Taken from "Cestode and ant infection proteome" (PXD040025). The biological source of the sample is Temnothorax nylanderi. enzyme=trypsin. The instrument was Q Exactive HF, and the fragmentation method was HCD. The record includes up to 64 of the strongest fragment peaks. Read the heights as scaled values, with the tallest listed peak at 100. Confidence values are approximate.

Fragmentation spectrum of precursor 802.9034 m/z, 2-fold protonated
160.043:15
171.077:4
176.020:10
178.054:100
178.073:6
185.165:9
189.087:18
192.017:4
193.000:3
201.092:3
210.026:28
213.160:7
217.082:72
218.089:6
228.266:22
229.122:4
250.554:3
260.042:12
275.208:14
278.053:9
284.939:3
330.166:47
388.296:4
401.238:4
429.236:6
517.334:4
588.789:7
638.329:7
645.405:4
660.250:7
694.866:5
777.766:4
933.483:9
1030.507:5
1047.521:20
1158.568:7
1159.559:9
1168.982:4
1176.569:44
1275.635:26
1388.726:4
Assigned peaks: y2 +KK 275.208; y3 +I 388.296; y4 +E 517.334; y7 +C(cam)QQ 933.483; y8 +N 1047.521; y9 +E 1176.569; y9^2 588.789; y10 +V 1275.635; y10^2 638.329; y11 +I 1388.726; y11^2 694.866; b2 +SE 217.082; b3 +I 330.166; b4 +V 429.236; y8-NH3 1030.507; y9-H2O 1158.568; y9-NH3 1159.559; a2 189.087; a4 401.238; int IV-CO 185.165; int IV 213.160
Ranked matches:
1. SEIVENC(cam)QQEIKK - firm
Modified residues: carbamidomethylation on C7 | Calculated monoisotopic mass: 1603.7876 Da | Mass error: +2.9 ppm | Share of listed intensity explained: 57% | Cleavages seen: 8 of 12 | Measured neutral mass: 1603.792 Da